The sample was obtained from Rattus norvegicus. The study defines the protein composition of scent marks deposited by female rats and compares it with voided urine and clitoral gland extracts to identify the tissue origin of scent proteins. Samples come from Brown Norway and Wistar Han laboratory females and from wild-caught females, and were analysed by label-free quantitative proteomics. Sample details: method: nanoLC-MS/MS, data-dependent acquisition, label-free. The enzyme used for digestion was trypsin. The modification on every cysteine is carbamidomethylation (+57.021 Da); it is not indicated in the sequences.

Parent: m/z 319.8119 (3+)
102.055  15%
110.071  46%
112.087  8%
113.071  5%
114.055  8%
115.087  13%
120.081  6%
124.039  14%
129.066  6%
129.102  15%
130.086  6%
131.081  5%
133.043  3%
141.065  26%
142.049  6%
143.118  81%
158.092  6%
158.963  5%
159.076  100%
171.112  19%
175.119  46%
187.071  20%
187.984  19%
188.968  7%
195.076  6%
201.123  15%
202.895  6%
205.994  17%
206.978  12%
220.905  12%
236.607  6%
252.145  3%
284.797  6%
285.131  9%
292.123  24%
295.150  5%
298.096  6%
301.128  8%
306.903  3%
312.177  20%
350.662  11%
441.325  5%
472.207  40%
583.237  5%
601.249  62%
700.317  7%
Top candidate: DAAVECHR
Assignment confidence: 0.99
Formula: C37H60N14O14S
Calculated mass: 956.4134 Da
Precursor mass error: +0.5 ppm
Matched intensity: 70%
Backbone bonds with an ion: 6 of 7
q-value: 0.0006
From protein: Hemopexin (Hpx, P20059)
Residues: 143-150
Precursor neutral mass: 956.414 Da
Termini: one end was not made by the enzyme
Peaks accounted for:
ion	m/z
E immonium	102.055
H immonium	110.071
R-NH3 immonium	112.087
C(cam) immonium	133.043
internal-AV-CO	143.118
y1-NH3	158.092
a2	159.076
internal-AV	171.112
y1	175.119
b2	187.071
y3++	236.607
y4-H2O++	292.123
y2-NH3	295.150
internal-CH	298.096
y4++	301.128
y2	312.177
y5++	350.662
y3	472.207
y4-H2O	583.237
y4	601.249
y5	700.317